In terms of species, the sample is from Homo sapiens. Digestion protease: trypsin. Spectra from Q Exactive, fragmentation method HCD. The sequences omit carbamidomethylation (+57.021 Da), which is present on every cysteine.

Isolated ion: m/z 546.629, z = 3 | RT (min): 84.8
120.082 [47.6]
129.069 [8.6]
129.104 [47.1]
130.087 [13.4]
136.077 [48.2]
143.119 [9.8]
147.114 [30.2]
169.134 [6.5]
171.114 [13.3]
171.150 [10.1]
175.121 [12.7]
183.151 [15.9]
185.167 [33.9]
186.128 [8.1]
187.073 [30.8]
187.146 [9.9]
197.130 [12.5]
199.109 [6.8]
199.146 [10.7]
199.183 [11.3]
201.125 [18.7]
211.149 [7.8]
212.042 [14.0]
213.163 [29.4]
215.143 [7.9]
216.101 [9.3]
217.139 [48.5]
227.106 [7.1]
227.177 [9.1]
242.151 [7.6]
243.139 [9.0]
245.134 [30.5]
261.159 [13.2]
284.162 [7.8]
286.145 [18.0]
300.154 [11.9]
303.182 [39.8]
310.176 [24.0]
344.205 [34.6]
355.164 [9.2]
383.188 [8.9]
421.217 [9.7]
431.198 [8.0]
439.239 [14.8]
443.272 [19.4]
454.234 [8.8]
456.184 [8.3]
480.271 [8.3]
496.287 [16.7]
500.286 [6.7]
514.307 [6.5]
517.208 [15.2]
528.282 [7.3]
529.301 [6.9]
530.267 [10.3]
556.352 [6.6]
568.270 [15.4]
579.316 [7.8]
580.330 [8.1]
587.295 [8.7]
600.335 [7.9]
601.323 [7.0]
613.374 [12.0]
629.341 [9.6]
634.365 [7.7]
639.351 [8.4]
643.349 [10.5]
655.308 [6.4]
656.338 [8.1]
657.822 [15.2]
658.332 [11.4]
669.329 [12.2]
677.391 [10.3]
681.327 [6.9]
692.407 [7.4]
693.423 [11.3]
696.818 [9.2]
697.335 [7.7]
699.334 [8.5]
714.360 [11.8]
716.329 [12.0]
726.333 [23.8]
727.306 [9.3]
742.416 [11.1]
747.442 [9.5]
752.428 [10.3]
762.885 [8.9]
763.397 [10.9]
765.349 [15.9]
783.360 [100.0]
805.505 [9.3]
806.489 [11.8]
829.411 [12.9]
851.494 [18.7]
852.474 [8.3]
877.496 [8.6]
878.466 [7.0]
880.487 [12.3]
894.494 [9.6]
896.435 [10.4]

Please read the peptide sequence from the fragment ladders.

Precursor at m/z 546.629 and 3+, hence neutral mass 1636.865 Da.

y series, read from the C-terminus, starting from water plus a proton (19.018):
y1 147.114: +128.096 = K
y2 310.176: +163.062 = Y
y4 568.270: +258.094 = perhaps E + E
y6 726.333: +158.063 = a gap, perhaps A + S, or G + T
y7 783.360: +57.027 = G
y8 896.435: +113.075 = L/I
MH+ minus the last y ion: 741.44 = a gap (residues unknown)

b series from the N-terminal end, starting value H+ (1.007):
b2 245.134: +244.127 = a gap, perhaps F + P, or L/I + M
b3 344.205: +99.071 = V
b4 443.272: +99.067 = V
b5 556.352: +113.080 = L/I
b6 613.374: +57.022 = G
b7 742.416: +129.042 = E

So far the sequence reads [244.127]VVLGELG[158.063][258.094]YK, with masses in place of the unread parts. L is written for L/I.

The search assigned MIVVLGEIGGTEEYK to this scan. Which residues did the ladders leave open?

The gap of 244.127 is MI, calculated 244.125.
The gap of 158.063 is GT, calculated 158.069.
The gap of 258.094 is EE, calculated 258.085.
Whole peptide: calculated 1636.838 Da, measured 1636.865.

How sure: confident, 99%
Peak assignments: {"129.10": "y1-H2O", "130.09": "y1-NH3", "136.08": "imm. Y", "147.11": "y1", "216.10": "internal-GGT", "217.14": "a2", "245.13": "b2", "300.15": "internal-LGE", "310.18": "y2", "344.21": "b3", "355.16": "y6-NH3^2", "421.22": "y3-H2O", "443.27": "b4", "556.35": "b5", "568.27": "y4", "613.37": "b6", "726.33": "y6", "742.42": "b7", "765.35": "y7-H2O", "783.36": "y7", "896.44": "y8"}